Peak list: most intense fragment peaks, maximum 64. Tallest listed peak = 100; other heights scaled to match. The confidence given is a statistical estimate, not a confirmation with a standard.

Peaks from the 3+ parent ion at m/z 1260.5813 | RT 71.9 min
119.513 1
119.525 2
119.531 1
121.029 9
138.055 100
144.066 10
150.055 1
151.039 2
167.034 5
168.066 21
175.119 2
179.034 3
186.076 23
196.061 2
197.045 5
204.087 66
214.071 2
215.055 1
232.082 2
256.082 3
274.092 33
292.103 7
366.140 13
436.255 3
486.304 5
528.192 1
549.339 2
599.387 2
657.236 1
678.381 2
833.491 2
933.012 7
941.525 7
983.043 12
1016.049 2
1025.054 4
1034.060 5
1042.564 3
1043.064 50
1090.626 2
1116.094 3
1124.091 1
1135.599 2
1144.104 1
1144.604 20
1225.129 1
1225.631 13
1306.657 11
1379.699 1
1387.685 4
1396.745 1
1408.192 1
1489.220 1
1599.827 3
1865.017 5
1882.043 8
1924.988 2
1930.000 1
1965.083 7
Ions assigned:
138.055 → HexNAc fragment oxonium
144.066 → HexNAc fragment oxonium
168.066 → HexNAc-2H2O oxonium
175.119 → y1
186.076 → HexNAc-H2O oxonium
204.087 → HexNAc oxonium
274.092 → NeuAc-H2O oxonium
292.103 → NeuAc oxonium
366.140 → HexHexNAc oxonium
436.255 → b1
486.304 → y4
528.192 → Hex2HexNAc oxonium
549.339 → b2
599.387 → y5
657.236 → HexHexNAcNeuAc oxonium
678.381 → b3
833.491 → y7
941.525 → Y0²⁺
1043.064 → Y1²⁺
1090.626 → y10
1116.094 → Y1+Fuc²⁺
1144.604 → Y2²⁺
1225.631 → Y3²⁺
1306.657 → Y4²⁺
1387.685 → Y5²⁺
1396.745 → b10
1882.043 → Y0
Call: [TMTpro]-MIEN[Glycan:HexNAc4Hex4Fuc1NeuAc1]GSLSFLPTLR - very likely
Formula: C151[13C]7H260N24[15N]2O76S
Bond coverage: 8 of 13
Protein: Biglycan (BGN, P21810)
Taxon: Homo sapiens
Observed mass: 3778.722 Da
Stretches of unproven order: G5-L7, S8-F9, P11-L13

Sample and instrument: Biological source: Homo sapiens. Conditions of this sample: material: aortic valve leaflet; extract: guanidine HCl extract, glycopeptide enriched (HILIC-Z); multiplexed groups: control valve, noncalcified and calcified regions of diseased valve, pooled reference. The proteins were cleaved with trypsin. Spectra from Orbitrap Ascend, fragmentation method HCD.